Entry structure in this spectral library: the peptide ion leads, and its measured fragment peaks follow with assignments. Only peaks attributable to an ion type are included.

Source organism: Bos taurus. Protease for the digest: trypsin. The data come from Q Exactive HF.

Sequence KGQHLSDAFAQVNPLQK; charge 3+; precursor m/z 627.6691
130.086: 0.22 <y1-NH3>, 147.113: 0.48 <y1>, 169.097: 0.18 <b2-NH3>,
173.128: 1.00 <internal LS-CO>, 183.113: 0.24 <internal LS-H2O>, 201.124: 0.34 <internal LS>,
258.144: 0.28 <y2-NH3>, 275.172: 0.32 <y2>, 339.204: 0.30 <internal PLQ>,
405.232: 0.24 <y7-NH3 2+>, 419.213: 0.60 <b8 2+>, 485.307: 0.83 <y4>,
492.750: 0.49 <b9 2+>, 528.267: 0.33 <b10 2+>, 592.288: 0.21 <b11 2+>,
599.348: 0.62 <y5>, 698.412: 0.50 <y6>, 809.452: 0.43 <y7-NH3>,
826.474: 0.29 <y7>, 837.421: 0.61 <b8>, 984.478: 0.26 <b9>,
1055.518: 0.45 <b10>
How sure: 99%